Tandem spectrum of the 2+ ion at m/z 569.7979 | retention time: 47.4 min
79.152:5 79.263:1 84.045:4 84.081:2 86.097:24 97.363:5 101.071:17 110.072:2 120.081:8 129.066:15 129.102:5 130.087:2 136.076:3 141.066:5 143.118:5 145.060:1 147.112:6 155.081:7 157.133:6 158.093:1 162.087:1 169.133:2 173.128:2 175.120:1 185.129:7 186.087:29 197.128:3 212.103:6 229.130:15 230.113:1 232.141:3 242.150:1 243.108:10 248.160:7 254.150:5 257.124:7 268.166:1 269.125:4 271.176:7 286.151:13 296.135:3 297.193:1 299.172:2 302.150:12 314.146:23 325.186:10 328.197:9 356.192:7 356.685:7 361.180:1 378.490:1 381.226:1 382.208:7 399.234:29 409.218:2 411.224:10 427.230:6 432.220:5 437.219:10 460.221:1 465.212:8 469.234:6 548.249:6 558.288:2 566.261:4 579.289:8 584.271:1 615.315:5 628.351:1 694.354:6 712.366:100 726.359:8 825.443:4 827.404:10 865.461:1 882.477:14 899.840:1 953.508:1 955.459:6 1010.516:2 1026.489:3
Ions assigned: 147.112: y1, 248.160: y2, 411.224: y3, 558.288: y4, 615.315: y5, 712.366: y6, 356.685: y6++, 825.443: y7, 882.477: y8, 953.508: y9, 1010.516: y10, 129.066: b2, 186.087: b3, 257.124: b4, 314.146: b5, 427.230: b6, 129.102: y1-H2O, 130.087: y1-NH3, 694.354: y6-H2O, 296.135: b5-H2O, 409.218: b6-H2O, 101.071: a2, 158.093: a3, 229.130: a4, 286.151: a5, 399.234: a6, 155.081: internal-PG, 242.150: internal-AGI, 243.108: internal-GGAG, 268.166: internal-GIP, 299.172: internal-GAGI, 302.150: internal-PGF, 325.186: internal-GIPG, 465.212: internal-PGFY, 566.261: internal-PGFYT, 84.081: Imm-K-NH3, 86.097: Imm-L/I, 120.081: Imm-F, 136.076: Imm-Y
Peptide: AGGAGIPGFYTK - confident, 99%
Mods: none
Elemental formula: C53H79N13O15
Calculated monoisotopic mass: 1137.5819 Da
Share of listed intensity explained: 71%
Bonds covered: 10 of 11
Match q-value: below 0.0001
Protein match: 3-oxoacid CoA-transferase, A subunit (Pden_4683, A1BB50)
Location: 113-124
Protein's organism: Paracoccus denitrificans
Likely co-fragmented peptide: LAQTFFAEGR [z=2] - 175.120: y1, 185.129: b2, 232.141: y2, 361.180: y3, 432.220: y4, 579.289: y5, 726.359: y6, 827.404: y7, 955.459: y8

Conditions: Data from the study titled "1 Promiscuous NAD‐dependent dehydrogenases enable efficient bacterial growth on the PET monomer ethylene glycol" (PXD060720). The origin of the sample is Paracoccus denitrificans SD1. Experimental condition: material: cells. The proteins underwent trypsin digestion. Instrument used: Orbitrap Exploris 480. Fragmentation used: HCD.